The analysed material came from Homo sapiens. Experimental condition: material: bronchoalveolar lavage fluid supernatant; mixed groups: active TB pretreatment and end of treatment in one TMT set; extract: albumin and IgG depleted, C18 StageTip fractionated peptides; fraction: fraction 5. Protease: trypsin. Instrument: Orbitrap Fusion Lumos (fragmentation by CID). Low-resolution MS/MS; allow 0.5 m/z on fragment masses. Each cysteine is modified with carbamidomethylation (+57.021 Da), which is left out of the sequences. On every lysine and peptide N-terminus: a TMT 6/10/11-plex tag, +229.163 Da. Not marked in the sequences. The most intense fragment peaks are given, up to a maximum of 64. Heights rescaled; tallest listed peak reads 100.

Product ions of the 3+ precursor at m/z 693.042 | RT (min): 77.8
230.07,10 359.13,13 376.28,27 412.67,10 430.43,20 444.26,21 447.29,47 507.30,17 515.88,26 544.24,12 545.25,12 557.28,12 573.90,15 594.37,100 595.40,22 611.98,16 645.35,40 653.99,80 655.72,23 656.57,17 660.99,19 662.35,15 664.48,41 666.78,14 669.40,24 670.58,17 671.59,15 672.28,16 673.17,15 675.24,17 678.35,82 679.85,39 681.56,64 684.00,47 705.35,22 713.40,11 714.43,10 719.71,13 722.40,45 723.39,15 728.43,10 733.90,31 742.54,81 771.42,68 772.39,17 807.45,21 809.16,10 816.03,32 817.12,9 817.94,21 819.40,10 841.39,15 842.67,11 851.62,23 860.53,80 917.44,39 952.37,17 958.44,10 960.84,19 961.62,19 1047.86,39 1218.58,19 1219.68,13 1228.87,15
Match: VDLVDFEGNHQFAK
Estimated confidence: confident, 99%
Other possibilities: n/a
Elemental formula: C89[13C]8H147N21[15N]2O27; Theoretical neutral mass: 2076.1046 Da; Matched intensity: 45%; Backbone bonds with an ion: 9 of 13; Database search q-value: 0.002; Protein: Ficolin-1 (FCN1, O00602); Location: 206-219; Taxon: Homo sapiens; Precursor neutral mass: 2076.104 Da; Order not fixed by the main ion series: V1-D2, V4-D5, F6-E7, G8-N9
Peak assignments: 376.28: y1, 430.43: y5^2 or y9-H2O^3, 444.26: b2, 447.29: y2, 515.88: y7^2, 557.28: b3, 594.37: y3, 595.40: y3 iso1, 653.99: y9^2, 669.40: b10-H2O^2, 678.35: b10^2, 722.40: y4, 723.39: y4 iso1, 742.54: b11^2, 771.42: b5, 772.39: b5 iso1, 816.03: b12^2, 851.62: b13^2, 1218.58: b9, 1219.68: b9 iso1